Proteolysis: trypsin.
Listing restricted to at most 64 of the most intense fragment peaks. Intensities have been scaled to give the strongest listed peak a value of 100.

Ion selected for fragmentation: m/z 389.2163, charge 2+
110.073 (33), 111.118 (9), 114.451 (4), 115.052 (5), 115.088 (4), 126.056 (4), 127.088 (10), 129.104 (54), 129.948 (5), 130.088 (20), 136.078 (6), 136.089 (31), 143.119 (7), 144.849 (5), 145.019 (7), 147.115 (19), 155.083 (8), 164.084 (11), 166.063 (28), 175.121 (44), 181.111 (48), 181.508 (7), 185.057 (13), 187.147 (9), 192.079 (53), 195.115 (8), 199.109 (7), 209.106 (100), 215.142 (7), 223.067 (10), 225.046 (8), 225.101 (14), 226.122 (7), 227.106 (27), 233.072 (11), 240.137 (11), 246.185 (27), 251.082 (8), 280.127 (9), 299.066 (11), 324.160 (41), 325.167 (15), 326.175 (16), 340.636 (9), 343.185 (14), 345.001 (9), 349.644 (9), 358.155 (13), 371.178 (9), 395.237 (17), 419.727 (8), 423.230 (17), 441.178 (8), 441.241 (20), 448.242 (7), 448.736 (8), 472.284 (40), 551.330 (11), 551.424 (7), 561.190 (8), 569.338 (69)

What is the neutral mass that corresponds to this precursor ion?
776.418 Da [(m/z − 1.00728) × 2].

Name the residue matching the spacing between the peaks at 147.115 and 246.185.
A gap of 99.070 fits valine (V), residue mass 99.068.

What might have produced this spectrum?
1) AHPPEVK | 85%

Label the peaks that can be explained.
209.106 (b2+); 569.338 (y5+); 129.104 (y1-H2O+); 181.111 (a2+); 324.160 (int(PPE)); 472.284 (y4+); 110.073 (imm. H); 246.185 (y2+); 130.088 (y1-NH3+); 147.115 (y1+); 423.230 (int(PPEV)); 326.175 (int(PEV)); 551.330 (y5-H2O+)

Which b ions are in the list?
b2.